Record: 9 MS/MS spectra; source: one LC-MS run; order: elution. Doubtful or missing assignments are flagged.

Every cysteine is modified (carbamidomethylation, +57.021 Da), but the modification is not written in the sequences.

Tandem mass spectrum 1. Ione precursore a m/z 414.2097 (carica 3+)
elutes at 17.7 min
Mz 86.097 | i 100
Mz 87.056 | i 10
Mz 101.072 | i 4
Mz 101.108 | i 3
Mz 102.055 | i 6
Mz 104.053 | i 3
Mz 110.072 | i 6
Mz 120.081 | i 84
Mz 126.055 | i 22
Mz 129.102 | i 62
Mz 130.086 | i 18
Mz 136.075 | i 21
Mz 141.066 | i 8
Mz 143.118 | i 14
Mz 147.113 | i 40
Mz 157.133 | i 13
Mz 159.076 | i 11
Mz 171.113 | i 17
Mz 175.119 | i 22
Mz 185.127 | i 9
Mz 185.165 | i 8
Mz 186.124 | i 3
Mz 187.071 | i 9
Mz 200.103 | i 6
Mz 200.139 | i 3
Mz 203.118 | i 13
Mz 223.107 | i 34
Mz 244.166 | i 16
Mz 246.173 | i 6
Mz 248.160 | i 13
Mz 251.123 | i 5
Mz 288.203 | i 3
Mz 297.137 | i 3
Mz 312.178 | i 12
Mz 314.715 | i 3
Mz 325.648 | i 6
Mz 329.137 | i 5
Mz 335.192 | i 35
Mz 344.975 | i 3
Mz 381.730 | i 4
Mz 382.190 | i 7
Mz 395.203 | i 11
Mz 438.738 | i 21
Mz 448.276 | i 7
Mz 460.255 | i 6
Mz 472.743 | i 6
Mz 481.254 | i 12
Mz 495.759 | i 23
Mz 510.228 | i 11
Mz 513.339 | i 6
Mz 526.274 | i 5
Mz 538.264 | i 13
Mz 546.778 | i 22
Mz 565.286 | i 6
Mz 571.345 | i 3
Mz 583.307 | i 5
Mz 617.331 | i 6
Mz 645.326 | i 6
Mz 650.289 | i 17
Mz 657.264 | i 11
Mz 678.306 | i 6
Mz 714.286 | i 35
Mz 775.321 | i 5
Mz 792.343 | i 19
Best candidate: FMRENNISTK via the M+1 peak [high, 99%]
Modified residues: none
Chemical formula: C52H86N16O17S
Neutral mass: 1239.607 Da (M+1 peak)
Order not fixed by the main ion series: R3-N5
What each peak is: 147.113 y1 | 248.160 y2 | 335.192 y3 | 448.276 y4 | 481.254 y8^2 | 546.778 y9^2 | 678.306 b5 | 792.343 b6 | 129.102 y1-18 | 130.086 y1-17 | 472.743 y8-17^2 | 775.321 b6-17 | 251.123 a2 | 86.097 immonium L/I | 87.056 immonium N | 101.108 immonium K | 102.055 immonium E | 104.053 immonium M | 120.081 immonium F

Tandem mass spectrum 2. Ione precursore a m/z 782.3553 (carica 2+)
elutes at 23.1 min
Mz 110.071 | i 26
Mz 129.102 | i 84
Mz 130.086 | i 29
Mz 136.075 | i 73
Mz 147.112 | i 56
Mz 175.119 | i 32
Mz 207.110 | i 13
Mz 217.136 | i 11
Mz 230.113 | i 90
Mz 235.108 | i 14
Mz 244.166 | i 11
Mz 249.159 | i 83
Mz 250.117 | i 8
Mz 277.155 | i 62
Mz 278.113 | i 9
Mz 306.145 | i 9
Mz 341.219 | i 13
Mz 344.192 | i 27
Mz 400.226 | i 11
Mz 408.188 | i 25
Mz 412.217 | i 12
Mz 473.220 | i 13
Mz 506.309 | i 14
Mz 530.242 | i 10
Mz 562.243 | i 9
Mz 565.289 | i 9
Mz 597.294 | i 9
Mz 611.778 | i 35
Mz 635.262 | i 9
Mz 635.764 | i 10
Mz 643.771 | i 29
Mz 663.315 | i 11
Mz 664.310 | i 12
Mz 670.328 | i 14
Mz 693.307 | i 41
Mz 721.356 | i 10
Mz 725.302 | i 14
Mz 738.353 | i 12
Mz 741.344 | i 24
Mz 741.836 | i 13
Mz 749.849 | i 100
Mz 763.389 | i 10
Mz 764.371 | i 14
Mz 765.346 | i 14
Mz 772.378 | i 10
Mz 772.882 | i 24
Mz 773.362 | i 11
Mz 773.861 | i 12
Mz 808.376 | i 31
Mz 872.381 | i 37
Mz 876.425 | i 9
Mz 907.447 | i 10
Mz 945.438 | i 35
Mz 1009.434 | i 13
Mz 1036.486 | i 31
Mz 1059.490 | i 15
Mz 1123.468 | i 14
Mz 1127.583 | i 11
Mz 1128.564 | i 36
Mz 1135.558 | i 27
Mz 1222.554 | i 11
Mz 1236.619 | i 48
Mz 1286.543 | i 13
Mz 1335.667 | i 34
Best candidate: IYYNHSDYVGGM(ox)K via the M+1 peak [high, 99%]
Modified residues: oxidation on M12
Chemical formula: C70H99N17O22S
Neutral mass: 1562.696 Da (M+1 peak)
Order not fixed by the main ion series: S6-D7, Y8-V9, G10-M12
What each peak is: 147.112 y1 | 408.188 y4 | 670.328 y6 | 872.381 y8 | 1009.434 y9 | 1123.468 y10 | 562.243 y10^2 | 1286.543 y11 | 643.771 y11^2 | 725.302 y12^2 | 277.155 b2 | 129.102 y1-18 | 130.086 y1-17 | 344.192 y4-64 | 808.376 y8-64 | 945.438 y9-64 | 530.242 y10-64^2 | 611.778 y11-64^2 | 635.262 y11-17^2 | 693.307 y12-64^2 | 249.159 a2 | 412.217 a3 | 749.849 parent-64^2 | 110.071 immonium H | 136.075 immonium Y | 635.764 y11-17^2 iso1

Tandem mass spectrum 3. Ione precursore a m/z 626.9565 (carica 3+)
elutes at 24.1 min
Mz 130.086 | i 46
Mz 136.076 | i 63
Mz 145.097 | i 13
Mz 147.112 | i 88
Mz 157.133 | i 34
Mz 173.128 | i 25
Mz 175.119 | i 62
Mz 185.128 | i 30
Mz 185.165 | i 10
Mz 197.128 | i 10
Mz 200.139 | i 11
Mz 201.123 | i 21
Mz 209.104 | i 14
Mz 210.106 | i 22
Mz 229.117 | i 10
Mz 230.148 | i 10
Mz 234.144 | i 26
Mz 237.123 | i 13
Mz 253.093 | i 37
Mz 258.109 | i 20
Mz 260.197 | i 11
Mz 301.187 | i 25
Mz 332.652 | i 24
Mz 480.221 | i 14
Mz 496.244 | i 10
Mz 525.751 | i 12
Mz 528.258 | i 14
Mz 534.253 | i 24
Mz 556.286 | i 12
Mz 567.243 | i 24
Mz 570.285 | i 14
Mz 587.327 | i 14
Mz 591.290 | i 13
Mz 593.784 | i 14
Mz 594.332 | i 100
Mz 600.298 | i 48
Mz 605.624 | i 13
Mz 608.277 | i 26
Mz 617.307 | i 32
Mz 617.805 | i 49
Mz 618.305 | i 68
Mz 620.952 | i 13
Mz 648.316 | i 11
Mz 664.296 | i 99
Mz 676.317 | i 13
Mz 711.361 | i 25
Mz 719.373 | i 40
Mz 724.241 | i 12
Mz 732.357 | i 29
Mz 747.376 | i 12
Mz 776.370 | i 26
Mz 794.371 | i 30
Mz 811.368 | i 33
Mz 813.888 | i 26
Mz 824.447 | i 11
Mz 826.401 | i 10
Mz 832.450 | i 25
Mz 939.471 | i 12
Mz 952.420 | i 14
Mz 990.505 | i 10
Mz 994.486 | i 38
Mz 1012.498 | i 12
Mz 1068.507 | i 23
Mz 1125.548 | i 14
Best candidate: INDHGKEICFPSGM(ox)EK via the M+1 peak [fairly high, 85%]
Modified residues: oxidation on M14
Chemical formula: C79H124N22O27S2
Neutral mass: 1877.848 Da (M+1 peak)
Order not fixed by the main ion series: I1-H4, G5-E7, I8-C9, S12-E15
What each peak is: 147.112 y1 | 567.243 y5 | 664.296 y6 | 332.652 y6^2 | 811.368 y7 | 480.221 b4 | 794.371 b7 | 534.253 b9^2 | 130.086 y1-17 | 600.298 y6-64 | 648.316 b6-17 | 776.370 b7-18 | 200.139 a2 | 620.952 parent-17^3

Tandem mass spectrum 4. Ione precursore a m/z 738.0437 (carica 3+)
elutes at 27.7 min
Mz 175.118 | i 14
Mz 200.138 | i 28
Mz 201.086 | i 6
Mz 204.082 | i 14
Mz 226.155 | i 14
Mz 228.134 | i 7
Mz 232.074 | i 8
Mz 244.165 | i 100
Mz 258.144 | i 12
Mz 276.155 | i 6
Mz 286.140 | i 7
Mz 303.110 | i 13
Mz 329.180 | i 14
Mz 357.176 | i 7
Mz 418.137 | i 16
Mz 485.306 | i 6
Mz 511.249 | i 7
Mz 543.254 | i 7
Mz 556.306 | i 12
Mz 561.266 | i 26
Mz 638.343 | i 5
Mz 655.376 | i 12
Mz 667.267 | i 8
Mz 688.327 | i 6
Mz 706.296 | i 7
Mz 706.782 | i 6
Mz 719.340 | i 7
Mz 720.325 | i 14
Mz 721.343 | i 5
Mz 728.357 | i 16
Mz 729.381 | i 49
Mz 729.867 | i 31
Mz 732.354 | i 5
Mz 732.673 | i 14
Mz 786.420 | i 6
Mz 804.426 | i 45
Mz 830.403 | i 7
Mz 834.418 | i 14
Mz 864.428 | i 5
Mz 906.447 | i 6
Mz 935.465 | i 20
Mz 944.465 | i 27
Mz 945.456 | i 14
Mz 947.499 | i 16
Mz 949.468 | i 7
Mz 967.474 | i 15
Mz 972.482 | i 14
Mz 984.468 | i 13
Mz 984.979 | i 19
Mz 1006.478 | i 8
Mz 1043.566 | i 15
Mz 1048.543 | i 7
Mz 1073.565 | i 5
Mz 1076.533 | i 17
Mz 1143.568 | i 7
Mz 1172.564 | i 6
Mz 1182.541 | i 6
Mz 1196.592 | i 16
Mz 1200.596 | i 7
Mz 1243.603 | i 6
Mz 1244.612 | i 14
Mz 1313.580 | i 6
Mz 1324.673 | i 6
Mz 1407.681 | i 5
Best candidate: AKEAGVVMTGAGATYPYGKDPK via the M+1 peak [high, 99%]
Modified residues: none
Chemical formula: C98H155N25O31S
Neutral mass: 2211.109 Da (M+1 peak)
Order not fixed by the main ion series: A1-K2, G5-V6, G12-A13, P16-Y17, G18-D20, P21-K22
What each peak is: 244.165 y2 | 804.426 y7 | 967.474 y8 | 1196.592 y11 | 1324.673 y13 | 906.447 y18^2 | 1006.478 y20^2 | 200.138 b2 | 329.180 b3 | 556.306 b6 | 655.376 b7 | 786.420 b8 | 944.465 b10 | 1143.568 b13 | 1244.612 b14 | 1407.681 b15 | 834.418 b17^2 | 984.468 b20^2 | 226.155 y2-18 | 949.468 y8-18 | 638.343 b7-17 | 228.134 int(AGV) | 357.176 int(EAGV) | 561.266 int(PYGKD)

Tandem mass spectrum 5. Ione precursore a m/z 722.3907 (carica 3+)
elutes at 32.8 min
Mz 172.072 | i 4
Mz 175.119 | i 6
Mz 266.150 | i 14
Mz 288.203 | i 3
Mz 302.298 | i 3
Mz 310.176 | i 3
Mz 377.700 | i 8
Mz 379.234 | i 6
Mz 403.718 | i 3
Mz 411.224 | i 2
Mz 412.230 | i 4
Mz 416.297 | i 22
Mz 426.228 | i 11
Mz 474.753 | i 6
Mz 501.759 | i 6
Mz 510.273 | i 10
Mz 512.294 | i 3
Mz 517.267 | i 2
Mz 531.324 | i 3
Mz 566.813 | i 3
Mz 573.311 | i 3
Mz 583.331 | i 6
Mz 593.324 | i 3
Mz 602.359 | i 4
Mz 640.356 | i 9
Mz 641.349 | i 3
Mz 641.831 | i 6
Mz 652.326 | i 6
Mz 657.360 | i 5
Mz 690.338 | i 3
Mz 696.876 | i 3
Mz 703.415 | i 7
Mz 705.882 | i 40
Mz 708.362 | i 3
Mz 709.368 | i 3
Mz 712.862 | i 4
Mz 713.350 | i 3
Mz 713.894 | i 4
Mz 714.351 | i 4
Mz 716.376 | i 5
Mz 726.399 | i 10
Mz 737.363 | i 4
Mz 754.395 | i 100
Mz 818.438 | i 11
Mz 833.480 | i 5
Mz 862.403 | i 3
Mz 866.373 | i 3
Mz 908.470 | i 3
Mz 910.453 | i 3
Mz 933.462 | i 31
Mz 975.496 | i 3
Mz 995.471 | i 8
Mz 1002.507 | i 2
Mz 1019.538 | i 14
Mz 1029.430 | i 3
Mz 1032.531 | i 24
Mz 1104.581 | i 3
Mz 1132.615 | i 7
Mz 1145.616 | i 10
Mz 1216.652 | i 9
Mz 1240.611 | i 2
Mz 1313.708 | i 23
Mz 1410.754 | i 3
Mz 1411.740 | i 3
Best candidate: RGIGAGAGNPPALVDDTADIRK via the M+1 peak [high, 99%]
Modified residues: none
Chemical formula: C91H154N30O31
Neutral mass: 2164.150 Da (M+1 peak)
Order not fixed by the main ion series: R1-G6, I20-K22
What each peak is: 416.297 y3 | 531.324 y4 | 602.359 y5 | 703.415 y6 | 818.438 y7 | 933.462 y8 | 1032.531 y9 | 1145.616 y10 | 573.311 y10^2 | 1216.652 y11 | 1313.708 y12 | 657.360 y12^2 | 1410.754 y13 | 705.882 y13^2 | 512.294 b6 | 583.331 b7 | 640.356 b8 | 754.395 b9 | 377.700 b9^2 | 426.228 b10^2 | 474.753 b11^2 | 1019.538 b12 | 510.273 b12^2 | 1132.615 b13 | 566.813 b13^2 | 696.876 y13-18^2 | 737.363 b9-17 | 1002.507 b12-17 | 501.759 b12-17^2 | 726.399 a9 | 716.376 parent-17^3 | 172.072 int(GN) | 266.150 int(PPA) | 379.234 int(PPAL)

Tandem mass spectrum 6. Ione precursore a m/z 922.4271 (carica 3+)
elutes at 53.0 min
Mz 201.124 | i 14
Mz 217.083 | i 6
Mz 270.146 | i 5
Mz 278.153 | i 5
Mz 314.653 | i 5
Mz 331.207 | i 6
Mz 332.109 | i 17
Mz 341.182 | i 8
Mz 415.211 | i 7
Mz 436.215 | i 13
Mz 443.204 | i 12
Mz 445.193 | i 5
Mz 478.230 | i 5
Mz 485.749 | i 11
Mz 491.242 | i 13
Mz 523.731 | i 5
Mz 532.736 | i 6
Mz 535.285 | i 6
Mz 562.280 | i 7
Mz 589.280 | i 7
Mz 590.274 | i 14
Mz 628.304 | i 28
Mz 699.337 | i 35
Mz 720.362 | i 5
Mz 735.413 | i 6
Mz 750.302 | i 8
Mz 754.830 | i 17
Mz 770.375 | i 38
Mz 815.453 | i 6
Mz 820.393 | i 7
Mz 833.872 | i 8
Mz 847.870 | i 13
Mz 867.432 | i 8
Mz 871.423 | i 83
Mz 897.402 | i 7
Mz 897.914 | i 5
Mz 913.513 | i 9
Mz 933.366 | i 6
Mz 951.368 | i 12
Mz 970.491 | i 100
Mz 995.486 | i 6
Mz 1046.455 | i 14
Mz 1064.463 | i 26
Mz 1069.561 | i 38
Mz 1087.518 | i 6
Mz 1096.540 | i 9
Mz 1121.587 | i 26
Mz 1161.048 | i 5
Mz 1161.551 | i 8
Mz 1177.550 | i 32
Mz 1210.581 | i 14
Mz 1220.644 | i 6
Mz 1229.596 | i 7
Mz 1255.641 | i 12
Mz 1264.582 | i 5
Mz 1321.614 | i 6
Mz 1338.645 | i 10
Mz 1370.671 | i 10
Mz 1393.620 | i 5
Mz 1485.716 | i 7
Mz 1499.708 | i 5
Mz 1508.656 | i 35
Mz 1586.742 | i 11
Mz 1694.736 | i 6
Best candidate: TGFHFCGGSLISEDWVVTAAHCGVR via the M+2 peak [high, 99%]
Modified residues: only the fixed ones
Chemical formula: C121H179N35O36S2
Neutral mass: 2764.259 Da (M+2 peak)
Order not fixed by the main ion series: T1-H4, G7-L10, G23-R25
What each peak is: 331.207 y3 | 491.242 y4 | 628.304 y5 | 314.653 y5^2 | 699.337 y6 | 770.375 y7 | 871.423 y8 | 436.215 y8^2 | 970.491 y9 | 485.749 y9^2 | 1069.561 y10 | 535.285 y10^2 | 1255.641 y11 | 1370.671 y12 | 1499.708 y13 | 1586.742 y14 | 1087.518 y20^2 | 1161.048 y21^2 | 443.204 b4 | 590.274 b5 | 750.302 b6 | 1064.463 b10 | 532.736 b10^2 | 1177.550 b11 | 589.280 b11^2 | 1264.582 b12 | 1393.620 b13 | 1508.656 b14 | 754.830 b14^2 | 1694.736 b15 | 847.870 b15^2 | 897.402 b16^2 | 933.366 b9-18 | 1046.455 b10-18 | 523.731 b10-18^2 | 278.153 a3 | 415.211 a4 | 562.280 a5 | 201.124 int(SL) | 217.083 int(SE) | 332.109 int(SED) | 445.193 int(ISED) | 1161.551 y21^2 iso1

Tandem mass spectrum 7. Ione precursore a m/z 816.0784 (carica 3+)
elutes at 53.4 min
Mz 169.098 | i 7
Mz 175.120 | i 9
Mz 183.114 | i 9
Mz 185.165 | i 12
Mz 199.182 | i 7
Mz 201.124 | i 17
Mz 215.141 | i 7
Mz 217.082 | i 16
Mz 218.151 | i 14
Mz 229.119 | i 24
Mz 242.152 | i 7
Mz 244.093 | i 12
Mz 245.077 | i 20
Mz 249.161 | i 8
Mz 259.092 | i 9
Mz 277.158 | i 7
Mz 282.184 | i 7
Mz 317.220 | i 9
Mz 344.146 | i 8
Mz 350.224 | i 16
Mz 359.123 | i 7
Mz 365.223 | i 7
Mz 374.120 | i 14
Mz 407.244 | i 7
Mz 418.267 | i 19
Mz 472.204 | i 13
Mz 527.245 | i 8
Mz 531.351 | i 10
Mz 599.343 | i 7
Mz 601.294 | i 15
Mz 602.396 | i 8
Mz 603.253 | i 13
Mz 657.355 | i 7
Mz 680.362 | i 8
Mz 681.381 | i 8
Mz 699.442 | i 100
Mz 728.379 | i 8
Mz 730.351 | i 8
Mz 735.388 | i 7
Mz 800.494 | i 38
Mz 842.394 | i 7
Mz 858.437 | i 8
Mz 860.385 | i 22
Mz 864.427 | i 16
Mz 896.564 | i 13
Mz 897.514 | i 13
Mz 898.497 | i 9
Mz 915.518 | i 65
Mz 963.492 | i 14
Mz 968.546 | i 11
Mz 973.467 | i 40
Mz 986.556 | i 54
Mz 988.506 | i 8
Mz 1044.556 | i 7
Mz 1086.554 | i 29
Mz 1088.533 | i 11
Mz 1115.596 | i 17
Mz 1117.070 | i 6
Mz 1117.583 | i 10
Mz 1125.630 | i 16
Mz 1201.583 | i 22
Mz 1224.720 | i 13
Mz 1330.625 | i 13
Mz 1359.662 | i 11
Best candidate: DQIPFPMVQVWRNSQEEIAR via the M+3 peak [very low, 20%]; alternatively DQIPFPMVQVWRN(deam)SQEEIAR via the M+2 peak [very low, 5%]; alternatively LSSTTPTHQESMNTGTLASLRGR via the M+1 peak [very low, 5%]
Neutral mass: 2445.213 Da (M+3 peak)
What each peak is (first sequence): 175.120 y1 | 244.093 b2 | 601.294 b5 | 864.427 y14-18^2

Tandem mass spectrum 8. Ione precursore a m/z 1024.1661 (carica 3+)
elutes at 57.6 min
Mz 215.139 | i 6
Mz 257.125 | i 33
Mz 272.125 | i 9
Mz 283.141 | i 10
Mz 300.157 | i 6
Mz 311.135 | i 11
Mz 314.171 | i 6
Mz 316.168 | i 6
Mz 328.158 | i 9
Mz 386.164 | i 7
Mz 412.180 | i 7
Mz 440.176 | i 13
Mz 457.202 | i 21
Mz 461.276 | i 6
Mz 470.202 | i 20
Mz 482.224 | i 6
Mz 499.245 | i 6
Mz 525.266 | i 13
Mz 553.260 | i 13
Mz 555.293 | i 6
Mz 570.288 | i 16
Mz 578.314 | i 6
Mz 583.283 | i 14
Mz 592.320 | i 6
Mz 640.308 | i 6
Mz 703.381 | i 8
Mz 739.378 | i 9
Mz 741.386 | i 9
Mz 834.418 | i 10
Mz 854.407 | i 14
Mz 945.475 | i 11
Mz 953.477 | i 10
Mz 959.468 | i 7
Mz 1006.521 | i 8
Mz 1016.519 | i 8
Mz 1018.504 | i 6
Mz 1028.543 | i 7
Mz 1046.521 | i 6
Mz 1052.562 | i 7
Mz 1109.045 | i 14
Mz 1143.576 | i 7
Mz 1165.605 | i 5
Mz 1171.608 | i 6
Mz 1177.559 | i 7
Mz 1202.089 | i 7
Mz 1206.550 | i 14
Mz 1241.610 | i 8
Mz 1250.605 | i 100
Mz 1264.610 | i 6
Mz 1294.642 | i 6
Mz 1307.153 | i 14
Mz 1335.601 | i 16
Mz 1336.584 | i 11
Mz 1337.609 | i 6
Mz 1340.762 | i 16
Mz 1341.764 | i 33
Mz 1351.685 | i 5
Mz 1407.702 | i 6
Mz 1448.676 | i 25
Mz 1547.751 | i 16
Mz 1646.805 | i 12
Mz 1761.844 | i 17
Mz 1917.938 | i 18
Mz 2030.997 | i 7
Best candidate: ANAAELPWGEIGVDVVLECTGFYTSKDK via the M+1 peak [high, 99%]
Modified residues: only the fixed ones
Chemical formula: C137H209N33O45S
Neutral mass: 3069.476 Da (M+1 peak)
Order not fixed by the main ion series: A1-A3, G9-E10, G12-V13, G21-F22, T24-K28
What each peak is: 578.314 y5 | 741.386 y6 | 945.475 y8 | 1046.521 y9 | 1206.550 y10 | 1335.601 y11 | 1448.676 y12 | 1547.751 y13 | 1646.805 y14 | 1761.844 y15 | 1917.938 y17 | 959.468 y17^2 | 2030.997 y18 | 1109.045 y20^2 | 1202.089 y21^2 | 1250.605 y22^2 | 1307.153 y23^2 | 257.125 b3 | 328.158 b4 | 457.202 b5 | 570.288 b6 | 1241.610 y22-18^2 | 311.135 b4-17 | 440.176 b5-17 | 553.260 b6-17 | 272.125 int(AAE) | 300.157 int(GEI) | 314.171 int(AEL) | 470.202 int(PWGE) | 640.308 int(PWGEIG)

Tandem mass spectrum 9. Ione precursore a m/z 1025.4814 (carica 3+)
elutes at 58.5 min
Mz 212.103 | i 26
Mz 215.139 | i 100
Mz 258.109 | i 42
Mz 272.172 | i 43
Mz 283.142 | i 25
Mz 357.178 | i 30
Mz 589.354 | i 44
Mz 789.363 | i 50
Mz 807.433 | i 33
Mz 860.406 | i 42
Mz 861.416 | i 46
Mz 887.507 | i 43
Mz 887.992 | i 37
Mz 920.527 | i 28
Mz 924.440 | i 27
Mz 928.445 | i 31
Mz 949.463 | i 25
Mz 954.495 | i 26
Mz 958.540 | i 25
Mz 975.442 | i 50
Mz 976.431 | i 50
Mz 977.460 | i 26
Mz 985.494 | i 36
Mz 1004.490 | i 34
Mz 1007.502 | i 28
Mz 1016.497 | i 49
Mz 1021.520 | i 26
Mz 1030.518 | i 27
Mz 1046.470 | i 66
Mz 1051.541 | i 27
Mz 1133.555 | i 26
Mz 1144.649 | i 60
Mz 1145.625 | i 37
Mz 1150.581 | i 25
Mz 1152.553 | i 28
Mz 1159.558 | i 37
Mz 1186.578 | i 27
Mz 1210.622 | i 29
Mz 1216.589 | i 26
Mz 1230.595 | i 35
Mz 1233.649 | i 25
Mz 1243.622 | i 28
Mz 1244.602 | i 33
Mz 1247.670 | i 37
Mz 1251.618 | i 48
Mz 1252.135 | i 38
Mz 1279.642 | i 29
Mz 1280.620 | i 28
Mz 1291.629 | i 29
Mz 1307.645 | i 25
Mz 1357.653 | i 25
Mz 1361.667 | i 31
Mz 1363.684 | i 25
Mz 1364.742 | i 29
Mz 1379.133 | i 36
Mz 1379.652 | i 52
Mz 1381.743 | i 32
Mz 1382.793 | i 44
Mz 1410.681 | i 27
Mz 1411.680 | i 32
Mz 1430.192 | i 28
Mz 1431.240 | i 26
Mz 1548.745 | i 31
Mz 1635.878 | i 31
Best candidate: TITPDAYFAAVDKMADMALADACTAANPR via the M+3 peak [fairly high, 90%]
Modified residues: only the fixed ones
Chemical formula: C131H207N35O44S3
Neutral mass: 3073.422 Da (M+3 peak)
Order not fixed by the main ion series: T1-I2, T3-V11, D12-M17, A20-D21, C23-N27, P28-R29
What each peak is: 272.172 y2 | 789.363 y7 | 860.406 y8 | 1046.470 y10 | 1159.558 y11 | 1230.595 y12 | 215.139 b2 | 1150.581 b11 | 1004.490 b19-18^2 | 258.109 int(ADA) | 283.142 int(ANP) | 357.178 int(AAVD) | 861.416 y8 iso1

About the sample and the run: The proteins had been digested by trypsin.